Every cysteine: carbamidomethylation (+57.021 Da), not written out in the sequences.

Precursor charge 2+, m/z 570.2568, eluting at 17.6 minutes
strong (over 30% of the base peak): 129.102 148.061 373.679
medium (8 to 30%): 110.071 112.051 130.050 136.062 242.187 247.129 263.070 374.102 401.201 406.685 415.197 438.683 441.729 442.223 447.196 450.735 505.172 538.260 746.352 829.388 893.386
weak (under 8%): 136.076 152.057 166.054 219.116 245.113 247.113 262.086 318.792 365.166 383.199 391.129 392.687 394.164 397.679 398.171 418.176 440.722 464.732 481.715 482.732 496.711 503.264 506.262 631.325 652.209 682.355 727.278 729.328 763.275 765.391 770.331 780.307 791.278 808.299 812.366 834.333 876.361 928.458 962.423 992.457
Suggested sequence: LKNM[Oxidation]QDM[Oxidation]VE
Assignment confidence: very strong
Runners-up: none
Calculated mass: 1138.4998 Da
Precursor mass error: -0.7 ppm
Share of listed intensity explained: 46%
Protein: Keratin, type II cytoskeletal 1 (KRT1, P04264)
Residues: 256-264
Residues whose order the peaks leave open: L1-K2, N3-M4
Interpreted peaks:
- y1 +E, 148.06
- y2 +V, 247.13
- y3 +M[Oxidation], 394.16
- b2 +LK, 242.19
- b4 +NM[Oxidation], 503.26
- b5 +Q, 631.33
- b6 +D, 746.35
- b6++, 373.68
- b7 +M[Oxidation], 893.39
- b7++, 447.20
- b8 +V, 992.46
- y1-H2O, 130.05
- y7-CH4SO, 834.33
- y8-CH4SO, 962.42
- b6-CH4SO, 682.36
- b6-NH3, 729.33
- b6-NH3++, 365.17
- b7-CH4SO, 829.39
- b7-NH3, 876.36
- b7-NH3++, 438.68
- b8-CH4SO, 928.46
- p-CH4SO++, 538.26
- internal M[Oxidation]QD, 391.13
- internal NM[Oxidation]QD, 505.17

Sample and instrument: Source organism: Homo sapiens. The sample: material: B cell receptor immunoglobulin (gel band); isotype: IgM. Cleaved with Glu-C. Run on Orbitrap Exploris 480.